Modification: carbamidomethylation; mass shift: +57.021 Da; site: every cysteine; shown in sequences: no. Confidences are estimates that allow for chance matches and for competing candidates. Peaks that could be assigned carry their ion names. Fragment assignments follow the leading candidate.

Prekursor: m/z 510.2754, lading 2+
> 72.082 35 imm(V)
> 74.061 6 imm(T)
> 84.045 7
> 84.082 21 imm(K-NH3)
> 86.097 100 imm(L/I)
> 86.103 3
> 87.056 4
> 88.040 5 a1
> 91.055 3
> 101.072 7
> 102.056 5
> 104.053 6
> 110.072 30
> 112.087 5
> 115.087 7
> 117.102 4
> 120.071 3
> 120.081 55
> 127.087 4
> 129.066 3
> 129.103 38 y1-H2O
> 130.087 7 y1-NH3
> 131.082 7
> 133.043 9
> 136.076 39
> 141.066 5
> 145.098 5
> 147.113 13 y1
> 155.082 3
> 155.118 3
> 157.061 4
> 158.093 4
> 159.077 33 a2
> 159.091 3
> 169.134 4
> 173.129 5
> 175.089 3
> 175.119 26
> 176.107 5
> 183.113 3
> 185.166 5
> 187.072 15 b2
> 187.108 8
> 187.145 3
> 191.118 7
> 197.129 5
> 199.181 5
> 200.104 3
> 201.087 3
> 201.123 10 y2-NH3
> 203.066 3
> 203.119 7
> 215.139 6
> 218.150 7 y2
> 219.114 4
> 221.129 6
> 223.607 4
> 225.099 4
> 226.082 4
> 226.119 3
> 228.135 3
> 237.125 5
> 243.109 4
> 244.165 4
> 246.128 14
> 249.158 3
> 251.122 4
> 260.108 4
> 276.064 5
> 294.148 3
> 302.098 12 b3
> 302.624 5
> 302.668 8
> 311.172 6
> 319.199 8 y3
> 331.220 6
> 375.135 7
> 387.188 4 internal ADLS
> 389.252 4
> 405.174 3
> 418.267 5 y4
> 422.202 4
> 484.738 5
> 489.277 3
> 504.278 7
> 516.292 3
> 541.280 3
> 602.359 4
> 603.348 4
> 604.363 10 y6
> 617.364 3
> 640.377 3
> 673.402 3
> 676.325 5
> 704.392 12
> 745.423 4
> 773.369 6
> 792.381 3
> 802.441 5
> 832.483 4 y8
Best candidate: DADLSVVTAK as its M+1 isotope
Confidence: 80%
Another precursor seems to contribute: SDITVDTIR (2+, m/z 510.27): y1 175.119, b2 203.066, y3 389.252, y4 504.278, y5 603.348, y6 704.392

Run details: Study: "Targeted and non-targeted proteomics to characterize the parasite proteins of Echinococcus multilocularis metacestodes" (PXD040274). Sample: Echinococcus multilocularis. The protease here was trypsin. Precursor fragmentation: HCD.